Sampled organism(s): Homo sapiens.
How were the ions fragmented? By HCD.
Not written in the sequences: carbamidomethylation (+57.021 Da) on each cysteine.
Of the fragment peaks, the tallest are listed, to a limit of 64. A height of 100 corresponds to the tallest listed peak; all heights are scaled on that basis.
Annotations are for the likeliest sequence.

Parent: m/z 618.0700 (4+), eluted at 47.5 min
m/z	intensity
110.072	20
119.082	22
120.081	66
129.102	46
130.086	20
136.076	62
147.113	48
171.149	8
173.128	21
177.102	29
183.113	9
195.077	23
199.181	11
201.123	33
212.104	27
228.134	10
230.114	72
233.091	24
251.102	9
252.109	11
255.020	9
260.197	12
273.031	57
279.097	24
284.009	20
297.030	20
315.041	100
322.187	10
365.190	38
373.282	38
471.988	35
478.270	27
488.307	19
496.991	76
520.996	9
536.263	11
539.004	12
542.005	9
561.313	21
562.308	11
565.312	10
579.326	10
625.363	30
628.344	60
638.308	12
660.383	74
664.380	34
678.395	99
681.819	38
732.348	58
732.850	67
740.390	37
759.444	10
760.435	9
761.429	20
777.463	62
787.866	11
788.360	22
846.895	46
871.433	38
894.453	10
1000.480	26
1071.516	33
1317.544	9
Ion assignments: {"147.113": "y1 +K", "260.197": "y2 +L", "373.282": "y3 +L", "488.307": "y4 +D", "625.363": "y5 +H", "740.390": "y6 +D", "871.433": "y7 +M", "1000.480": "y8 +E", "1071.516": "y9 +A", "536.263": "y9++", "638.308": "y11++ +GF", "681.819": "y12++ +S", "732.348": "y13++ +T", "846.895": "y15++ +TQ", "228.134": "b2 +IN", "365.190": "b3 +H", "478.270": "b4 +L", "579.326": "b5 +T", "678.395": "b6 +V", "777.463": "b7 +V", "129.102": "y1-H2O", "130.086": "y1-NH3", "787.866": "y14-NH3++", "561.313": "b5-H2O", "562.308": "b5-NH3", "660.383": "b6-H2O", "759.444": "b7-H2O", "760.435": "b7-NH3", "173.128": "int TV-CO", "183.113": "int TV-H2O", "201.123": "int TV", "212.104": "int TQ-H2O", "230.114": "int TQ", "252.109": "int NH", "110.072": "imm. H", "120.081": "imm. F", "732.850": "y13++ M+1"}
First choice: INHLTVVTQTSGFAEMDHDLLK, 99%
PTMs: none
Calculated monoisotopic mass: 2468.2370 Da
Precursor error: +5.6 ppm
Share of listed intensity explained: 62%
Source protein: RCC1 and BTB domain-containing protein 2 (RCBTB2, O95199)
Residues: 516-537